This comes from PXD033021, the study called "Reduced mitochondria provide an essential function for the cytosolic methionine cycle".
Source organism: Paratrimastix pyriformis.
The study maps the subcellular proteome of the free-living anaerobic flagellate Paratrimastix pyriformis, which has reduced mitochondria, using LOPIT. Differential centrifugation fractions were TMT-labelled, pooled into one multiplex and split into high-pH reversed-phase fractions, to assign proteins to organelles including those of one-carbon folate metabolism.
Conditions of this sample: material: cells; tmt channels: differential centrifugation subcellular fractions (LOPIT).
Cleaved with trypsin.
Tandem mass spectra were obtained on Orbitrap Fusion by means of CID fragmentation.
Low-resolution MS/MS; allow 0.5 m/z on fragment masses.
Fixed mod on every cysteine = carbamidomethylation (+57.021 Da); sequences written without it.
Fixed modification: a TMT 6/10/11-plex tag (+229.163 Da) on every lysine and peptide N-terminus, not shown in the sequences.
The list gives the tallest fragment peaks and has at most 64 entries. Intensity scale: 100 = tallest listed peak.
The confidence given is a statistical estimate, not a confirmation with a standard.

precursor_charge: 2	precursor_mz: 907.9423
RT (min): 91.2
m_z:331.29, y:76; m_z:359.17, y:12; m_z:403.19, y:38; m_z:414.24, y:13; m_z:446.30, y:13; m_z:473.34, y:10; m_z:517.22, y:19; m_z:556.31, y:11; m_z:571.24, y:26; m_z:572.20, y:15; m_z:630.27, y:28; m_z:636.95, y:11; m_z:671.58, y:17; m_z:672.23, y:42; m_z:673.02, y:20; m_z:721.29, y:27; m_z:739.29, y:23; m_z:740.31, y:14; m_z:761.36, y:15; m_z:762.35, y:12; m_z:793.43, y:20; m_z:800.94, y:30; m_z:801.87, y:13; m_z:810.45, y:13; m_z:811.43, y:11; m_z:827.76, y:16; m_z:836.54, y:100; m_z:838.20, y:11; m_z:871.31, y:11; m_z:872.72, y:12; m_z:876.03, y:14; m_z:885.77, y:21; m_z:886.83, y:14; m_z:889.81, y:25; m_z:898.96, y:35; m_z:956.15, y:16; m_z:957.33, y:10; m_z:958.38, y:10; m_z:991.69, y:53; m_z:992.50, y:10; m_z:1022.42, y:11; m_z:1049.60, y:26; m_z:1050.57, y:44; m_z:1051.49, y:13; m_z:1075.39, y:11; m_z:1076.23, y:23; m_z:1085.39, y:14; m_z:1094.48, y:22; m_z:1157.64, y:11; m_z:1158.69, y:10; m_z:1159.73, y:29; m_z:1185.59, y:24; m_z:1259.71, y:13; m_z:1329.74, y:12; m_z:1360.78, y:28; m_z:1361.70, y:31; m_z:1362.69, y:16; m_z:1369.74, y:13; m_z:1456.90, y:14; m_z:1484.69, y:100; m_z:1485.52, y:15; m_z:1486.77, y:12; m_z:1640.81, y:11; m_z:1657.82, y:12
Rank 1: EGTIYDGEFQN[Deamidated]GVR
Confidence in the match: 0.99
PTMs: deamidation on N11 | Chemical formula: C76[13C]4H120N19[15N]O28 | Calculated mass: 1813.8685 Da | Mass error: +0.8 ppm | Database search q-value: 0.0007 | Species: Paratrimastix pyriformis | Observed mass: 1813.870 Da | Residues whose order the peaks leave open: G2-T3, D6-E8, F9-Q10, G12-V13
Assigned peaks: 1484.69 -> b11+; 331.29 -> y3+ or a1+; 898.96 -> precursor-H2O++; 630.27 -> b4+; 721.29 -> y6+; 1185.59 -> y10+; 1094.48 -> b8+; 793.43 -> b5+; 517.22 -> b3+; 1485.52 -> b11+ iso1; 446.30 -> y4+; 1369.74 -> b10+; 359.17 -> b1+; 1640.81 -> b13+; 1022.42 -> y9+; 556.31 -> y5-H2O+